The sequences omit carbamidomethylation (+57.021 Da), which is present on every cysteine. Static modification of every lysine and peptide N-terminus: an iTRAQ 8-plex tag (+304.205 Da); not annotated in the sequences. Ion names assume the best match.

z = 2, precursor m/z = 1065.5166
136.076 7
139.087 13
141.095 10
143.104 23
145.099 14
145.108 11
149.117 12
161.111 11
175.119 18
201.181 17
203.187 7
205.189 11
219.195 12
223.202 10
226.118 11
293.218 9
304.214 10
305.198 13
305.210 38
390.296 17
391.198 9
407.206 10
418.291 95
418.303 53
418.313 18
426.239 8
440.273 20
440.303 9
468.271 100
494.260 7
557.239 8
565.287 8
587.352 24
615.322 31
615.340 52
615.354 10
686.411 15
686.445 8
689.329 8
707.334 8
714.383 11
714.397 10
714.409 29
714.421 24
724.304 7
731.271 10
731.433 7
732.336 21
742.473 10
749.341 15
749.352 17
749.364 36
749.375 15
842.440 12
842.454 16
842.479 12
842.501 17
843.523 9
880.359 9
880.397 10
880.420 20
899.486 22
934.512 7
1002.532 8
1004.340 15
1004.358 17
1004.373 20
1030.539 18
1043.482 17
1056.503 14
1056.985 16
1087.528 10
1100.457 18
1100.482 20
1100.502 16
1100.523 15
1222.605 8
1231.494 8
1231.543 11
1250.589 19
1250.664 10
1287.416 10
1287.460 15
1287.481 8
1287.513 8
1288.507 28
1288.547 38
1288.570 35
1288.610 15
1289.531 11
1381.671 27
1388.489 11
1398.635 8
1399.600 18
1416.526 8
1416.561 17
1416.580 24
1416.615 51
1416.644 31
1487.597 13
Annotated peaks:
136.08,immonium Y
175.12,y1
407.21,y3
440.27,a1
468.27,b1
565.29,y5
587.35,a2
615.34,b2
686.41,a3
714.41,b3
732.34,y7-NH3
749.34,y14-H2O++
749.36,y7
842.48,b4
880.40,y8
899.49,b5
1030.54,b6
1043.48,y9
1056.50,p-H2O++
1056.99,p-NH3++
1100.48,y10
1231.54,y11
1288.55,y12
1381.67,b9
1399.60,y13-NH3
1416.62,y13
Putative peptide: YFVQGMGYMPSASMTR
Reliability: confident
Other contenders: none in contention
PTMs: only the fixed ones
Molecular formula: C87[13C]7H144N23[15N]O26S3
Calculated monoisotopic mass: 2129.0051 Da
Bonds covered: 12 of 15
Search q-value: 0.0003
Taxon: Felis catus
Precursor neutral mass: 2129.019 Da
Residues whose order the peaks leave open: P10-S11, A12-S13, M14-T15

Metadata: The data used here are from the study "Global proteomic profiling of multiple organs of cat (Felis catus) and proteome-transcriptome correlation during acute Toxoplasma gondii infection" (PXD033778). Sampled organism(s): Felis catus. Sample details: time: 7 days post-infection. Enzyme used for proteolysis: trypsin. For these measurements the instrument was TripleTOF 5600.